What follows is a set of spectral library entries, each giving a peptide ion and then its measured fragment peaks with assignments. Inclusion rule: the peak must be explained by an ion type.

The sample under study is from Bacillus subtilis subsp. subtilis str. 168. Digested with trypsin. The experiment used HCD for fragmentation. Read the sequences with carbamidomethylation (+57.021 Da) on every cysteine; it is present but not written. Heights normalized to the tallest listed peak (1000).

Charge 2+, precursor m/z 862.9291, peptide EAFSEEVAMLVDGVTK
120.081/1000 = Imm-F
173.093/168 = a(2)
201.087/508 = b(2)
248.160/144 = y(2)
404.250/568 = y(4)
417.175/119 = b(4)-18
519.276/397 = y(5)
618.346/156 = y(6)
731.429/165 = y(7)
933.513/725 = y(9)
1032.573/144 = y(10)
1161.620/152 = y(11)
1377.692/166 = y(13)
Reliability: almost certain, 99%

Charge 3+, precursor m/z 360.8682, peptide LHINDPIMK
84.082/372 = Imm-K-17
86.097/659 = Imm-L/I
104.053/84 = Imm-M
110.072/260 = Imm-H
129.102/353 = y(1)-18
130.087/222 = y(1)-17
147.113/567 = y(1)
183.149/231 = int. PI-28
211.146/120 = int. PI
223.156/103 = a(2)
251.151/1000 = b(2)
278.153/457 = y(2)
364.234/260 = b(3)
488.290/85 = y(4)
593.304/98 = b(5)
Reliability: almost certain, 99%

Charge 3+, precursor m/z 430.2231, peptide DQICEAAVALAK
102.055/259 = Imm-E
129.103/326 = y(1)-18
130.087/127 = y(1)-17
133.043/98 = Imm-C(cam)
147.113/381 = y(1)
201.126/84 = y(2)-17
218.150/633 = y(2)
227.066/94 = b(2)-17
242.151/336 = int. AAV
244.093/1000 = b(2)
256.165/84 = int. ALA
284.195/92 = int. VAL
331.233/315 = y(3)
357.177/282 = b(3)
361.117/110 = int. CEA
402.271/638 = y(4)
501.340/348 = y(5)
572.379/288 = y(6)
Reliability: almost certain, 99%